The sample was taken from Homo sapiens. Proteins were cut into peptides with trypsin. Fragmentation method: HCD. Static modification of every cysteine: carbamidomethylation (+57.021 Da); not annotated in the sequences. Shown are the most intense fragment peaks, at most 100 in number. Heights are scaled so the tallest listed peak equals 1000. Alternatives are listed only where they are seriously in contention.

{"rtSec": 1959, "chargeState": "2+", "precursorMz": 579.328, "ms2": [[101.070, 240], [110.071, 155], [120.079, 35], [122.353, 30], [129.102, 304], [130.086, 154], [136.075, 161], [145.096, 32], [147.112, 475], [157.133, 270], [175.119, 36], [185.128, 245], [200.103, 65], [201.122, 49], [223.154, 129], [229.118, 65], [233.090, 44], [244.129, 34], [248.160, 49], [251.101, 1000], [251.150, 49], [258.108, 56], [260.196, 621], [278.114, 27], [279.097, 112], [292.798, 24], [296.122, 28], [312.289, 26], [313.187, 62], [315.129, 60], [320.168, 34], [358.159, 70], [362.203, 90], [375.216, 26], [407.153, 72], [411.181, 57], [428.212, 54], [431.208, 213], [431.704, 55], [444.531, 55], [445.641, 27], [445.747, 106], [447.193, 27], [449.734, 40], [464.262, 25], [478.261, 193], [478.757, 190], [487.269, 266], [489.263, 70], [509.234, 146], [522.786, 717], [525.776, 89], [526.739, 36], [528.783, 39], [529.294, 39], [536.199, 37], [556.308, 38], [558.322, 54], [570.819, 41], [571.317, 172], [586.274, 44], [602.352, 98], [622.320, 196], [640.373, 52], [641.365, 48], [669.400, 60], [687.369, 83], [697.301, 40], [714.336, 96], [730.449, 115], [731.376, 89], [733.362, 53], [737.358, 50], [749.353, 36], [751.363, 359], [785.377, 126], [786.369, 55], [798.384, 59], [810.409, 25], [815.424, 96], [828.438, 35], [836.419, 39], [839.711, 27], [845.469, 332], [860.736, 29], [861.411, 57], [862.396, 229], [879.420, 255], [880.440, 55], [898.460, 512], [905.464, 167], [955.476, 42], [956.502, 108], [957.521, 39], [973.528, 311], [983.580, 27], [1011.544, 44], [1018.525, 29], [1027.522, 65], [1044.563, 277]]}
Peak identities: imm. Q (101.070); y_1-H2O (129.102); y_1-NH3 (130.086); y_1 (147.112); a_2 (157.133); b_2 (185.128); internal AQ (200.103); internal DI-CO (201.122); internal DI (229.118); internal DK (244.129); y_2 (260.196); b_3 (313.187); internal AQD (315.129); b_4 (428.212); b_8 2+ (449.734); y_8-H2O 2+ (478.261); y_8-NH3 2+ (478.757); y_8 2+ (487.269); y_4 (489.263); y_9 2+ (522.786); b_5 (556.308); p-NH3 2+ (570.819); y_5 (602.352); y_6 (730.449); y_7-NH3 (828.438); y_7 (845.469); b_8 (898.460); y_8-NH3 (956.502); y_8 (973.528); b_9 (1011.544); y_9 (1044.563)
Hits:
1) IAQDKLNDIK, 0.99
Modified residues: none | Explained intensity: 50% | Source protein: DNA repair protein RAD50 (RAD50, Q92878) | Residues: 939-948 | Taxon: Homo sapiens